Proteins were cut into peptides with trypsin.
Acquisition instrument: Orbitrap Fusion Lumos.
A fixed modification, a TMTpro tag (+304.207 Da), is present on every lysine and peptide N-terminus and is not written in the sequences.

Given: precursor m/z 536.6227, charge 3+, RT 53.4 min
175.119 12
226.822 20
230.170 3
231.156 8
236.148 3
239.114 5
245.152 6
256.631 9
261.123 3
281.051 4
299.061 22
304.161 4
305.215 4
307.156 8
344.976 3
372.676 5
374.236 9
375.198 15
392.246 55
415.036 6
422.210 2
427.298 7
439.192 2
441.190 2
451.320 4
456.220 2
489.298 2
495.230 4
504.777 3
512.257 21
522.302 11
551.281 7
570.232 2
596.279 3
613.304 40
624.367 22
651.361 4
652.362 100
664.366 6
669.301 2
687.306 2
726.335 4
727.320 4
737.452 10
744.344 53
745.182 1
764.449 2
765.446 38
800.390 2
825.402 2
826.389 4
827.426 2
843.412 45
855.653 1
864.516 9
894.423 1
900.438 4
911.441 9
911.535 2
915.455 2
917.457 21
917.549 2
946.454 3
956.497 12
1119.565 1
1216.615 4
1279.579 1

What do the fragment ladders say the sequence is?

Precursor neutral mass is 1606.846 Da (m/z 536.6227, charge state 3+).

From a start of water plus a proton (19.018), the y ions read from the C-terminal end:
y1 175.119: +156.101 = R
y2 304.161: +129.042 = E
y3 375.198: +71.037 = A
y4 512.257: +137.059 = H
y5 613.304: +101.047 = T
y6 744.344: +131.040 = M
y7 843.412: +99.068 = V
y8 956.497: +113.085 = L/I
y9 1119.565: +163.068 = Y
y10 1216.615: +97.050 = P
Difference between MH+ and the last y ion: 391.24 = S with the terminal +304.21

With a proton (1.007) as the starting point, the b ladder from the N-terminus reads:
b1 392.246: +391.239 = S with the terminal +304.21
b2 489.298: +97.052 = P
b3 652.362: +163.064 = Y
b4 765.446: +113.084 = L/I
b5 864.516: +99.070 = V

Assigned peptide SPYIVMTHAER, theoretical mass 1606.846 Da. Caveat: nothing in these steps tells L from I.

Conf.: confident, 99%
Ions assigned:
652.362 b_3
392.246 b_1
744.344 y_6
843.412 y_7
613.304 y_5
765.446 b_4
624.367 a_3
512.257 y_4
375.198 y_3
956.497 y_8
175.119 y_1
737.452 a_4
864.516 b_5
256.631 y_4²⁺
307.156 y_5²⁺
551.281 y_9-H2O²⁺
239.114 int(TH)
372.676 y_6²⁺
495.230 y_4-NH3
726.335 y_6-H2O
727.320 y_6-NH3
1216.615 y_10
305.215 cleaved tag
304.161 y_2
826.389 y_7-NH3
261.123 int(PY)
596.279 y_5-NH3
489.298 b_2
825.402 y_7-H2O
422.210 y_7²⁺
441.190 int(MTHA)
439.192 int(THAE)
1119.565 y_9